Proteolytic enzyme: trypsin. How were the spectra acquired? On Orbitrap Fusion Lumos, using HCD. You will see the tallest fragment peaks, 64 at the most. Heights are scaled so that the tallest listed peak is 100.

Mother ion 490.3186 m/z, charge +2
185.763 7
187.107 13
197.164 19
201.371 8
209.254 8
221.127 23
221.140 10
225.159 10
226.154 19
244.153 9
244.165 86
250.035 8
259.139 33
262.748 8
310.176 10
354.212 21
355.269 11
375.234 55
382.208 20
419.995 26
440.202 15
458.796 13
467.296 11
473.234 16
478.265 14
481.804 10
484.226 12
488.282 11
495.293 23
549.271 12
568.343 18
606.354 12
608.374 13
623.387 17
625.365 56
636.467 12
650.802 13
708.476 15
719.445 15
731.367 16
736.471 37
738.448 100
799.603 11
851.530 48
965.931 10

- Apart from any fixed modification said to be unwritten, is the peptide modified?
  No reportable modification.

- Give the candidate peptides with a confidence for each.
  KLLGPNIPK
Estimated confidence: high, 99%

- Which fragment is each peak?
  225.159 b2-NH3 | 226.154 y2-H2O | 244.165 y2 | 355.269 b3 | 382.208 internal-LGPN | 481.804 precursor-NH3²⁺ | 568.343 y5 | 606.354 b6-NH3 | 623.387 b6 | 625.365 y6 | 708.476 a7 | 719.445 b7-NH3 | 736.471 b7 | 738.448 y7 | 851.530 y8